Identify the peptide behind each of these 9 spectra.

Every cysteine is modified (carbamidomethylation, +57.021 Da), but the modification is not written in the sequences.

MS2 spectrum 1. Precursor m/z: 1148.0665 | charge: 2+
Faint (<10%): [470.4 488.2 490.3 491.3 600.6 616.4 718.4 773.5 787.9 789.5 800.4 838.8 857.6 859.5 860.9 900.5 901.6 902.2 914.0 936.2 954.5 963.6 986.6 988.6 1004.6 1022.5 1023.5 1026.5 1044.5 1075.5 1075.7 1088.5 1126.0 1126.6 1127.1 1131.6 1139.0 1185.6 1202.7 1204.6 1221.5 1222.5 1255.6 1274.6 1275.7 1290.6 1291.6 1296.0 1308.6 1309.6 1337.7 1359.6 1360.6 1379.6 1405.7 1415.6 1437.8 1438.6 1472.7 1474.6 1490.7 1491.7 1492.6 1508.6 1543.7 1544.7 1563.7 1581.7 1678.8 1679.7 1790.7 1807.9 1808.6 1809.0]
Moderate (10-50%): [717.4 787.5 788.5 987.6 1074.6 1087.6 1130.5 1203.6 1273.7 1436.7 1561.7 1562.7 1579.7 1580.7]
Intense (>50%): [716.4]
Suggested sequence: SLSTVENQYAQSSLAPEAMLR
Estimated confidence: 0.99
Modified residues: none; Precursor neutral mass: 2294.118 Da
Peak labels: 490.3 (y4), 491.3 (y4 isotope), 716.4 (y6), 717.4 (y6 isotope), 787.5 (y7), 859.5 (b8), 900.5 (y8), 901.6 (y8 isotope), 987.6 (y9), 988.6 (y9 isotope), 1022.5 (b9), 1074.6 (y10), 1202.7 (y11), 1203.6 (b11-H2O), 1221.5 (b11), 1222.5 (b11 isotope), 1255.6 (y12-H2O), 1273.7 (y12), 1274.6 (y12 isotope), 1290.6 (b12-H2O), 1308.6 (b12), 1309.6 (b12 isotope), 1436.7 (y13), 1437.8 (y13 isotope), 1490.7 (b14-H2O), 1561.7 (b15-H2O), 1579.7 (b15), 1580.7 (b15 isotope), 1678.8 (y15), 1807.9 (y16)

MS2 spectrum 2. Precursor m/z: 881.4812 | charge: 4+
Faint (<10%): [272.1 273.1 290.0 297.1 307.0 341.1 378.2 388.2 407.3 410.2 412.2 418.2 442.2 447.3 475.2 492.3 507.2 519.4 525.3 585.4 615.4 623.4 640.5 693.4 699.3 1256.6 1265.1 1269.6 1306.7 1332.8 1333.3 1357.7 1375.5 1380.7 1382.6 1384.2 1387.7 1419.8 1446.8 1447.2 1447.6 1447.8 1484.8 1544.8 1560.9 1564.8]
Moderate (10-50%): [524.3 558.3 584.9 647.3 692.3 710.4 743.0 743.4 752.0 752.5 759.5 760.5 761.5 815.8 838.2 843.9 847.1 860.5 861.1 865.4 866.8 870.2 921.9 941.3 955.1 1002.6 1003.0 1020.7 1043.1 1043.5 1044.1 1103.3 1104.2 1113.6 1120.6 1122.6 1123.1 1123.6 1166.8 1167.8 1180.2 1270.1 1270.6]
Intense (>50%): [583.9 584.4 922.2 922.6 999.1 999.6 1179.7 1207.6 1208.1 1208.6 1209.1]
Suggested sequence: AGIKPGDVIVSFDGQPVYNSAQLPPLVGALPAGFK
Estimated confidence: 0.90
Modified residues: none; Precursor neutral mass: 3521.896 Da
Peak labels: 507.2 (b6-NH3), 519.4 (y5), 524.3 (b6), 525.3 (b6 isotope), 615.4 (y6-NH3), 640.5 (y13++), 710.4 (a8), 743.0 (b15++), 760.5 (y8), 761.5 (y8 isotope), 922.2 (y18++), 1113.6 (b22-H2O++), 1122.6 (b22++), 1166.8 (y12), 1332.8 (b26++), 1384.2 (y27-H2O++), 1484.8 (b15), 1564.8 (b16-NH3)

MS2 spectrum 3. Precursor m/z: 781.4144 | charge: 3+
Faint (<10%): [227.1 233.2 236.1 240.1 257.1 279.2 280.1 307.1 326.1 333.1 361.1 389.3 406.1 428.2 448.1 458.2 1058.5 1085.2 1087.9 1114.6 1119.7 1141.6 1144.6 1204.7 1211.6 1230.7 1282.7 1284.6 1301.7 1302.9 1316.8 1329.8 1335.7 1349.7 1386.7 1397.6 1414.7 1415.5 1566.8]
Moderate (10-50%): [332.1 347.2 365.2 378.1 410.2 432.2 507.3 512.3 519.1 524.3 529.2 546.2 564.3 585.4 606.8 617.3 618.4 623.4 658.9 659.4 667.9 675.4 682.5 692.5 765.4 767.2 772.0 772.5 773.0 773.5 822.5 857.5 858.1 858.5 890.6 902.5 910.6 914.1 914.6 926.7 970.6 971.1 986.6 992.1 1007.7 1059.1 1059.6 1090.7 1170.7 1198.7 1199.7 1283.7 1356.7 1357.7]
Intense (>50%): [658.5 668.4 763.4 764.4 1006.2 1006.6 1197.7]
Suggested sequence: ILVGNGQPVEYGEPLFIIAPES
Estimated confidence: 0.90
Modified residues: none; Precursor neutral mass: 2341.221 Da
Peak labels: 227.1 (b2), 326.1 (b3), 332.1 (y3), 365.2 (b4-H2O), 682.5 (b7), 857.5 (b16++), 914.1 (b17++), 970.6 (b18++), 986.6 (y9), 1006.2 (b19++), 1170.7 (b11), 1335.7 (y12), 1356.7 (b13), 1357.7 (b13 isotope), 1566.8 (b15)

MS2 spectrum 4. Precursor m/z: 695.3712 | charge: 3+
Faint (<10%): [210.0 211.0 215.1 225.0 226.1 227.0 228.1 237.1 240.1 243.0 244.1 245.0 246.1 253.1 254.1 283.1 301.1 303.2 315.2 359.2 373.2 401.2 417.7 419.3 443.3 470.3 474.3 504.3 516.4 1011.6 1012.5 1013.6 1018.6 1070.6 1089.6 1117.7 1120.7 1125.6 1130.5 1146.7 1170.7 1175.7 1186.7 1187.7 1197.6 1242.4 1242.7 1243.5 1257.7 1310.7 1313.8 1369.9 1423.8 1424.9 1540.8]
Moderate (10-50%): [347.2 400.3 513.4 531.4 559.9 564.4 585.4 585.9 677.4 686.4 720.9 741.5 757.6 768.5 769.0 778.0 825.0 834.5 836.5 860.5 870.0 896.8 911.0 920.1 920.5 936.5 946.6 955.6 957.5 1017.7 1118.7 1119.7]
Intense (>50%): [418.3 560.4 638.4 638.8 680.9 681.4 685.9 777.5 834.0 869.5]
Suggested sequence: SRPAEDTEALEQLLLATAR
Estimated confidence: 0.99
Modified residues: none; Precursor neutral mass: 2083.092 Da
Peak labels: 227.0 (b2-NH3), 244.1 (b2), 246.1 (y2), 347.2 (y3), 400.3 (y4-H2O), 418.3 (y4), 419.3 (y4 isotope), 443.3 (y8++), 470.3 (b9-H2O++), 513.4 (y5-H2O or a5), 531.4 (y5), 564.4 (y10++), 638.4 (b6-H2O), 720.9 (b13++), 757.6 (y7), 768.5 (b14-H2O++), 777.5 (b14++), 825.0 (b15-H2O++), 834.0 (b15++), 860.5 (b16-H2O++), 869.5 (b16++), 911.0 (b17-H2O++), 920.1 (b17++), 946.6 (b18-H2O++), 955.6 (b18++), 957.5 (b9), 1070.6 (b10)

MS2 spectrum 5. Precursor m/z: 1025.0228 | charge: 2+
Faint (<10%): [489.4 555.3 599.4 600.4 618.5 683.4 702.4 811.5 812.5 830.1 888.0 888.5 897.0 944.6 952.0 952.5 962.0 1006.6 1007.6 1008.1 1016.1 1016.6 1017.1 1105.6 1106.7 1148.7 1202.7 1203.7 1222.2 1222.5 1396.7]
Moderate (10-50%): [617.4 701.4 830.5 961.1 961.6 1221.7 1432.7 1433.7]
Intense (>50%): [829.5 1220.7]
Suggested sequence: SYGNTIALREDPDSVRQK
Estimated confidence: 0.90
Modified residues: none; Precursor neutral mass: 2048.031 Da
Peak labels: 599.4 (y5-H2O), 600.4 (y5-NH3), 617.4 (y5), 811.5 (y7-H2O), 812.5 (y7-NH3), 829.5 (y7), 888.0 (b16++), 944.6 (y8), 952.0 (b17++), 1016.1 (parent-H2O++), 1105.6 (b10), 1106.7 (b10 isotope), 1202.7 (b11-H2O), 1220.7 (b11), 1221.7 (b11 isotope), 1432.7 (b13), 1433.7 (b13 isotope)

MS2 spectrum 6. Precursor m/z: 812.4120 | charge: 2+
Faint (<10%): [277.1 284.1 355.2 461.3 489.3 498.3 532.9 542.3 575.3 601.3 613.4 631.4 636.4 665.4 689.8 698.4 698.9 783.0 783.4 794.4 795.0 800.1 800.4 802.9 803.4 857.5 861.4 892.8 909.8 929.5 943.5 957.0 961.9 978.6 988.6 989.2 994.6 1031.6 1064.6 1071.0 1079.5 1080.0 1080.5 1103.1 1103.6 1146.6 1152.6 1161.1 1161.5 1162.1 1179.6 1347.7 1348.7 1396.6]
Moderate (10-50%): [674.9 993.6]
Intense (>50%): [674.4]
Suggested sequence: YLPADAPLFFQEGR
Estimated confidence: 0.99
Modified residues: none; Precursor neutral mass: 1622.809 Da
Peak labels: 489.3 (y4), 542.3 (b5-H2O), 613.4 (b6-H2O), 631.4 (b6), 636.4 (y5), 665.4 (y12-H2O++), 674.4 (y12++), 783.4 (y6), 803.4 (parent-H2O++), 988.6 (b9), 993.6 (y8), 994.6 (y8 isotope), 1064.6 (y9), 1161.5 (y10-H2O), 1179.6 (y10), 1347.7 (y12), 1348.7 (y12 isotope)

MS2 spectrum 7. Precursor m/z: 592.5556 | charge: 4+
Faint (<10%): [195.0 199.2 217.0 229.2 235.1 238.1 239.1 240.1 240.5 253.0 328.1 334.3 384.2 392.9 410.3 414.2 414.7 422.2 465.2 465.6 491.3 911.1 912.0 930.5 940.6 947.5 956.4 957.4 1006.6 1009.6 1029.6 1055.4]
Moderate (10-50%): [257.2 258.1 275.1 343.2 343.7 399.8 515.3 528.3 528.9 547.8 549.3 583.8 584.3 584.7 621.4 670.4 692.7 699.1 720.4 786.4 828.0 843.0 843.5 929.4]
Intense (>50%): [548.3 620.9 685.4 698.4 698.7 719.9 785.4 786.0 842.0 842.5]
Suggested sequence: IRQGTMRPGQDVVMIHGSEQK
Estimated confidence: 0.99
Modified residues: none; Precursor neutral mass: 2366.193 Da
Peak labels: 257.2 (y2-H2O), 258.1 (y2-NH3), 275.1 (y2), 343.2 (y6++), 399.8 (y7++), 422.2 (b7++), 465.2 (y8++), 491.3 (y4), 528.3 (a5), 548.3 (y5), 549.3 (y5 isotope), 620.9 (b11++), 670.4 (b12++), 685.4 (y6), 698.4 (b19+++), 719.9 (b13++), 785.4 (b14++), 842.0 (b15++), 929.4 (y8), 930.5 (y8 isotope), 940.6 (b8)

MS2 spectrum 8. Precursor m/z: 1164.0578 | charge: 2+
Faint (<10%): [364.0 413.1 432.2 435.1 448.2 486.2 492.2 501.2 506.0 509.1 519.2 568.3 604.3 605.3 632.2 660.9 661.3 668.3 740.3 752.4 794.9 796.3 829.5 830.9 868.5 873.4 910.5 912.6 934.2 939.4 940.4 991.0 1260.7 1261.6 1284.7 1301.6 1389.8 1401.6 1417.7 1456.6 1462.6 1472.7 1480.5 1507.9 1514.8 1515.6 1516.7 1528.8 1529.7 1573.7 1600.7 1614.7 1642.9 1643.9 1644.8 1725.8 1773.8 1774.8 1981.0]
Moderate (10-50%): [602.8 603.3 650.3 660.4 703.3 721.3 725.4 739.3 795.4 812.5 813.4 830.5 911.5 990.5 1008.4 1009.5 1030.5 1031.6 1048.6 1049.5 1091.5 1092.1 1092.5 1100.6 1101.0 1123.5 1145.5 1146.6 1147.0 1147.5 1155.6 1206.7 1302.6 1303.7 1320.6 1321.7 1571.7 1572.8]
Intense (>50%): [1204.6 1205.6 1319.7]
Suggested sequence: AASGSYMAGPDDIYVSPSQVRR
Estimated confidence: 0.90
Modified residues: none; Precursor neutral mass: 2326.101 Da
Peak labels: 509.1 (a6), 519.2 (b6-H2O), 650.3 (b7-H2O), 660.4 (y11++), 668.3 (b7), 721.3 (b8-H2O), 725.4 (y6-NH3), 739.3 (b8), 740.3 (b8 isotope), 794.9 (y14++), 812.5 (y7-NH3), 813.4 (y7-NH3 isotope), 829.5 (y7), 830.5 (y15++), 910.5 (y8-H2O), 911.5 (y8-NH3), 912.6 (y8-NH3 isotope), 990.5 (b11-H2O), 1008.4 (b11), 1009.5 (b11 isotope), 1091.5 (y9), 1123.5 (b12), 1204.6 (y10), 1205.6 (y10 isotope), 1301.6 (y11-H2O), 1302.6 (y11-NH3), 1303.7 (y11-NH3 isotope), 1319.7 (y11), 1320.6 (y11 isotope), 1417.7 (y12-NH3), 1514.8 (y13-NH3), 1571.7 (y14-NH3), 1572.8 (y14-NH3 isotope), 1642.9 (y15-NH3), 1643.9 (y15-NH3 isotope), 1773.8 (y16-NH3)

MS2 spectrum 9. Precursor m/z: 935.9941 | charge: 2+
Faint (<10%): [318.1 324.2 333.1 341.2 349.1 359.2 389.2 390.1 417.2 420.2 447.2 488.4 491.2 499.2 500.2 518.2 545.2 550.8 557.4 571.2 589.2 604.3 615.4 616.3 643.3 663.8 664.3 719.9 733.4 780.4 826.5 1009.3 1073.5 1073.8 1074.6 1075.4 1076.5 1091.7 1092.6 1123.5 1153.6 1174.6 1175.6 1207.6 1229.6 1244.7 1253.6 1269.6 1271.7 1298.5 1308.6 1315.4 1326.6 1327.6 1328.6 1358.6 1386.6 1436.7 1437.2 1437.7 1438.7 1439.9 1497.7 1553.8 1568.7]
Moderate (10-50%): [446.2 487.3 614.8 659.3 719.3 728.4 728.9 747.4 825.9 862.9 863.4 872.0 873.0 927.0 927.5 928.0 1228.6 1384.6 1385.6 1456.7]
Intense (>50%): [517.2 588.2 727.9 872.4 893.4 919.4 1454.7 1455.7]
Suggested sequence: YGPVPEHQTLFDIARK
Estimated confidence: 0.99
Modified residues: none; Precursor neutral mass: 1869.974 Da
Peak labels: 318.1 (b3), 389.2 (a4), 417.2 (b4), 487.3 (y4), 488.4 (y4 isotope), 614.8 (y10++), 615.4 (a6), 643.3 (b6), 727.9 (y12++), 780.4 (b7), 825.9 (y14++), 862.9 (b15++), 927.0 (parent-H2O++), 1074.6 (y9-NH3), 1075.4 (y9-NH3 isotope), 1091.7 (y9), 1092.6 (y9 isotope), 1228.6 (y10), 1229.6 (y10 isotope), 1269.6 (b11), 1384.6 (b12), 1385.6 (b12 isotope), 1436.7 (y12-H2O), 1454.7 (y12), 1455.7 (y12 isotope), 1497.7 (b13)

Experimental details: The sample material stems from Acidithiobacillus caldus. Part of a biomining project studying planktonic and mineral-attached (biofilm) cells of acidophilic bacteria during chalcopyrite bioleaching, alone or in combinations and inoculation orders. This dataset holds proteomes of planktonic Acidithiobacillus caldus cells. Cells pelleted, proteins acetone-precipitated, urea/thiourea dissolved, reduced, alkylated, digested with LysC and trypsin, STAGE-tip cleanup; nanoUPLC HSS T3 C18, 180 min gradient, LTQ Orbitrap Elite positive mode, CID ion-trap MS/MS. Enzyme: trypsin. The experiment used LTQ Orbitrap Elite as its mass spectrometer. Fragment tolerance: 0.5 m/z.